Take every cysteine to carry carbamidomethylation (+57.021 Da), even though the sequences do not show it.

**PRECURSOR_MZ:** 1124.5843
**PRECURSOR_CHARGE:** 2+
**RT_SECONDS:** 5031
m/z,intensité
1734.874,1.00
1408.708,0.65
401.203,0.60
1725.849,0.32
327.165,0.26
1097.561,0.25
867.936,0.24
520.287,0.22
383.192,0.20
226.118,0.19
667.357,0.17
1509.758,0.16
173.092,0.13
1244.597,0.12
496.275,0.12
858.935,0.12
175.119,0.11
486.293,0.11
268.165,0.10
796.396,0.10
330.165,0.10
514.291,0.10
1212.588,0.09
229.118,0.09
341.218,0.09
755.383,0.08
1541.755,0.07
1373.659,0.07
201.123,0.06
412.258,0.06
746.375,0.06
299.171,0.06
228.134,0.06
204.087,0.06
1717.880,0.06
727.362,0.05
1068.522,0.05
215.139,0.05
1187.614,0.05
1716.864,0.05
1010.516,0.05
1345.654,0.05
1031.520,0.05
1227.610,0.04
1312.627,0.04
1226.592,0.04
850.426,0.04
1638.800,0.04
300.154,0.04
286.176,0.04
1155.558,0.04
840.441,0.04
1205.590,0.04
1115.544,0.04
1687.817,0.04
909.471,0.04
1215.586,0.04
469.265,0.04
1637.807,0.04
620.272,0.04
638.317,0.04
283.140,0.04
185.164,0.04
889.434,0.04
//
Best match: ATIDIPQTPVDSTIEFPTFR
How sure: very likely, 90%
Mods: none
Error: +5.2 ppm
Intensity explained: 76%
Bond coverage: 14 of 19
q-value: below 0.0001
Measured neutral mass: 2247.154 Da
Order not fixed by the main ion series: A1-T2, P9-V10, S12-T13, P17-F19
Annotated peaks: 175.119: y1 +R, 520.287: y4 +PTF, 667.357: y5 +F, 796.396: y6 +E, 909.471: y7 +I, 1097.561: y9 +ST, 1212.588: y10 +D, 1408.708: y12 +PV, 1509.758: y13 +T, 755.383: y13++, 1637.807: y14 +Q, 1734.874: y15 +P, 867.936: y15++, 173.092: b2 +AT, 286.176: b3 +I, 401.203: b4 +D, 514.291: b5 +I, 840.441: b8 +PQT, 746.375: y13-H2O++, 1716.864: y15-H2O, 858.935: y15-H2O++, 268.165: b3-H2O, 383.192: b4-H2O, 496.275: b5-H2O, 486.293: a5, 201.123: ID-CO internal, 215.139: TI internal, 226.118: PQ internal, 229.118: ID internal, 327.165: PQT internal, 330.165: TID internal, 638.317: PQTPVD internal, 1638.800: y14 isotope, 1717.880: y15-H2O isotope

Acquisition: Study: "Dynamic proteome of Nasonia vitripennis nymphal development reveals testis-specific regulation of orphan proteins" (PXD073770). Species of origin: Nasonia vitripennis. Protease used: trypsin. Source instrument: Q Exactive HF.